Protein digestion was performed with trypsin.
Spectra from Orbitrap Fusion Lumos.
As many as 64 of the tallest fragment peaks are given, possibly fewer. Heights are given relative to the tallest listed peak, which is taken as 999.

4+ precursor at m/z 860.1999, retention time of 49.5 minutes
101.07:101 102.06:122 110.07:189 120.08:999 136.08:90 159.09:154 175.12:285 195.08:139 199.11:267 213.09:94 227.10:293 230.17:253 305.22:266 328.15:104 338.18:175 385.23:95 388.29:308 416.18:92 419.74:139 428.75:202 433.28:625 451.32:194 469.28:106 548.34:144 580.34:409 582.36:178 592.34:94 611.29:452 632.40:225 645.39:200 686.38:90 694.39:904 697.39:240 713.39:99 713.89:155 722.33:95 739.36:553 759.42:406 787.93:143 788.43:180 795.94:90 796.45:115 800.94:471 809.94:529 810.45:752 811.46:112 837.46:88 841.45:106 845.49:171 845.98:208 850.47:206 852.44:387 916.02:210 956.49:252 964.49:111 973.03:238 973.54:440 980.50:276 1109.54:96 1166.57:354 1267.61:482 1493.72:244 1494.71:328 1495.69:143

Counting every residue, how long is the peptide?
Length: 24 residues.

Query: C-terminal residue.
R, that is, arginine.

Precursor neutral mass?
Applying (m/z − 1.00728) × 4 yields 3436.770 Da.

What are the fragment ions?
y1 +R at 175.12, y2 +Y at 338.18, y4 +SW at 611.29, y5 +Q at 739.36, y6 +I at 852.44, y7 +Q at 980.50, y8 +E at 1109.54, y9 +G at 1166.57, y10 +T at 1267.61, y12 +PE at 1493.72, b2 +[TMTpro]-GA at 433.28, b3 +F at 580.34, b4 +N at 694.39, b5 +F at 841.45, b6 +D at 956.49, b8²⁺ +K[TMTpro]E at 759.42, b9²⁺ +T at 809.94, b11²⁺ +VI at 916.02, b12²⁺ +N at 973.03, y5-NH3 at 722.33, b7-NH3²⁺ at 686.38, b9-H2O²⁺ at 800.94, b10-H2O²⁺ at 850.47, int. PE-CO at 199.11, int. PE at 227.10, int. PET at 328.15, int. TGEQ at 416.18, int. DK[TMTpro] at 548.34, immonium Q at 101.07, immonium E at 102.06, immonium F at 120.08, immonium Y at 136.08, immonium W at 159.09, tag ion at 305.22, b9²⁺ iso1 at 810.45, b12²⁺ iso1 at 973.54, y12 iso1 at 1494.71

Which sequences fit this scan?
  [TMTpro]-GAFNFDK[TMTpro]ETVINPETGEQIQSWYR (99%)

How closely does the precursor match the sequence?
A theoretical m/z of 860.1960 puts the error at +4.5 ppm.